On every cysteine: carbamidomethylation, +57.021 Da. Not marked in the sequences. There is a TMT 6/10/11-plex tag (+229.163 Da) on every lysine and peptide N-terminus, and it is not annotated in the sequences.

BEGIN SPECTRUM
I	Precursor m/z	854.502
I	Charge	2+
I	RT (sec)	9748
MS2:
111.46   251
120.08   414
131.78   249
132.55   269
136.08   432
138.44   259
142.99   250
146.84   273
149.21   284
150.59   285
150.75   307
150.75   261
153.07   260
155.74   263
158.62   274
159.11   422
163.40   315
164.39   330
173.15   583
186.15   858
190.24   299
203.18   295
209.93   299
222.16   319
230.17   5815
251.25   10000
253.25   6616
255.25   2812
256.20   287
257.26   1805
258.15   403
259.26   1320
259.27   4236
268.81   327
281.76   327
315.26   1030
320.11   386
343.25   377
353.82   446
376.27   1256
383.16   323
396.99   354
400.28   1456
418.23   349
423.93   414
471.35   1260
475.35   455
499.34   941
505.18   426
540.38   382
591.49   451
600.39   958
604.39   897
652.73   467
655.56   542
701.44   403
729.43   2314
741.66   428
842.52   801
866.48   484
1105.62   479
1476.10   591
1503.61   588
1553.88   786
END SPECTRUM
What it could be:
1) LGVTEIFDDLK 99%
Modifications: only the fixed ones | Explained intensity: 30% | Backbone bonds with an ion: 8 of 10 | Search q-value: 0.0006 | Neutral mass: 1706.989 Da
Labelled peaks: y1 +K at 376.27, y3 +DL at 604.39, y5 +FD at 866.48, b1 +L at 343.25, b2 +G at 400.28, b3 +V at 499.34, b4 +T at 600.39, b5 +E at 729.43, b6 +I at 842.52, a1 at 315.26, a3 at 471.35, a5 at 701.44, imm F at 120.08, intact tag at 230.17

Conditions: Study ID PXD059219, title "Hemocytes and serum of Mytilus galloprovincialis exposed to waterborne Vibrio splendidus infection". The sample material stems from Mytilus galloprovincialis. Enzyme used for proteolysis: trypsin. Instrument used: LTQ Orbitrap Elite.